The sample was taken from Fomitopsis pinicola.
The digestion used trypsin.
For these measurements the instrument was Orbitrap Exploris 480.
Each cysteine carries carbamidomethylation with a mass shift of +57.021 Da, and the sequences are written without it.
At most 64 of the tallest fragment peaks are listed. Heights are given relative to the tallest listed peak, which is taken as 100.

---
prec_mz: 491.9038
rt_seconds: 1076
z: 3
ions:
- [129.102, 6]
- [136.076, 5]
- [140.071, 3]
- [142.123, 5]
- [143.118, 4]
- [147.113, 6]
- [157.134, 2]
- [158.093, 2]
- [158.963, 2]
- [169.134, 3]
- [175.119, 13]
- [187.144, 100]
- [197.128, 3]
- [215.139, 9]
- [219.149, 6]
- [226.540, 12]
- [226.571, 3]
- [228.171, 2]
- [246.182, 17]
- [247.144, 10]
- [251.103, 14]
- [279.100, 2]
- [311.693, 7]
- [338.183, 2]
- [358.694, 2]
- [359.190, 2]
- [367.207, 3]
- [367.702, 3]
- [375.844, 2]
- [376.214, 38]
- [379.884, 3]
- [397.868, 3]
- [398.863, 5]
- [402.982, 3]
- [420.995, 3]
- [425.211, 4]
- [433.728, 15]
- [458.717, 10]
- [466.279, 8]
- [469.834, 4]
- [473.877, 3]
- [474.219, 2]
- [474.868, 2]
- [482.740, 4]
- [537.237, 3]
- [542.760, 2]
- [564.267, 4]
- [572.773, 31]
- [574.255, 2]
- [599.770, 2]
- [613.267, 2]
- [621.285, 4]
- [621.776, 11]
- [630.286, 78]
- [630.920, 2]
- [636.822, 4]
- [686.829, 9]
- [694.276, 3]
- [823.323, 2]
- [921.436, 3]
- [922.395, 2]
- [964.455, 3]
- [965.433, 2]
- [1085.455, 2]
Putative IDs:
1) TIDYDDERKYR [99%]
PTMs: none | Theoretical neutral mass: 1472.6896 Da | Error: -0.0 ppm | Matched intensity: 69% | Cleavages seen: 9 of 10 | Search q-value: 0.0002 | Observed mass: 1472.690 Da | Order taken from the database: Y4-D5
Assignments:
136.076 immonium Y
158.093 y1-17
175.119 y1
187.144 a2
197.128 b2-18
215.139 b2
251.103 internal DY-28
279.100 internal DY
311.693 y4^2
338.183 y2
367.207 y5-18^2
367.702 y5-17^2
376.214 y5^2
425.211 y6-17^2
433.728 y6^2
466.279 y3
572.773 y8^2
621.285 y9-18^2
621.776 y9-17^2
630.286 y9^2
686.829 y10^2
964.455 y7-17